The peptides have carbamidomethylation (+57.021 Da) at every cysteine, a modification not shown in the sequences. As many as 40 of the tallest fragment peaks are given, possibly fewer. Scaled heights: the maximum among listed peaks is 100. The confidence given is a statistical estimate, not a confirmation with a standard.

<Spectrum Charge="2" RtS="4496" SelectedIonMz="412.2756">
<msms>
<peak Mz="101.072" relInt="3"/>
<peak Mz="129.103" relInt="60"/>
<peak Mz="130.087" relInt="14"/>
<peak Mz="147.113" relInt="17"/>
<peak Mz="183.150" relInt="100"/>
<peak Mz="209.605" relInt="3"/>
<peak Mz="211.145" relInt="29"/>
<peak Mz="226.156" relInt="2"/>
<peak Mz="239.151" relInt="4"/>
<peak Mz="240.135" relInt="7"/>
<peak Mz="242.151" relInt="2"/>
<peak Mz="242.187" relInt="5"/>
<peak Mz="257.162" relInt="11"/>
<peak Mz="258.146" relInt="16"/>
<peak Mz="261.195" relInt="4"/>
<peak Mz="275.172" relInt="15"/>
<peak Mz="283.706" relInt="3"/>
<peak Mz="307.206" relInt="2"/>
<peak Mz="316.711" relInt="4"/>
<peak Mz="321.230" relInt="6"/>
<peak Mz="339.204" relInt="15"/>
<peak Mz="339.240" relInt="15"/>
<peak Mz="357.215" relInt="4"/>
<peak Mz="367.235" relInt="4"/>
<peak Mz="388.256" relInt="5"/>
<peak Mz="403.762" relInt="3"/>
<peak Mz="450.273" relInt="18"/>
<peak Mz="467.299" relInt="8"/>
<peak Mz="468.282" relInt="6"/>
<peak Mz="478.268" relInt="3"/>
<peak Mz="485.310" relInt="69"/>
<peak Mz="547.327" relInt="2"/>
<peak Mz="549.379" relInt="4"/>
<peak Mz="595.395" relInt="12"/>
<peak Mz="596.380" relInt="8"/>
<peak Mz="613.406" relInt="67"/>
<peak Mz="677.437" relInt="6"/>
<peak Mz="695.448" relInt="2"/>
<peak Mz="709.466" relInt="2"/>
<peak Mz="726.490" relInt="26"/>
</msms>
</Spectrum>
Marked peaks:
mz,ion
183.15,a2
485.31,y4
613.41,y5
129.10,y1-H2O
211.15,b2
726.49,y6
147.11,y1
258.15,y2-NH3
339.20,int(PIQ)
339.24,b3
275.17,y2
130.09,y1-NH3
257.16,y2-H2O
467.30,y4-H2O
596.38,y5-NH3
321.23,b3-H2O
468.28,y4-NH3
677.44,b6
242.19,int(IK)
388.26,y3
549.38,b5
403.76,prec-NH3++
101.07,imm Q
307.21,y5++
709.47,y6-NH3
242.15,int(IQ)
226.16,int(KP)
Putative peptide: PIKPIQK
Confidence in the match: 99%
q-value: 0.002; Protein match: BcDNA.GH08312 (Sap-r, Q9Y125); Position in protein: 107-113; Specificity: one end was not made by the enzyme

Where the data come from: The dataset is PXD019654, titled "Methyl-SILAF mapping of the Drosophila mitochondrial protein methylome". Species of origin: Drosophila melanogaster. Larvae grown on holidic food with light or isotope-labelled serine; total larval proteins reduced, alkylated, trypsin-digested, desalted on C18; LC-MS/MS on Q Exactive HF. Digestion: trypsin. Fragmentation technique: HCD.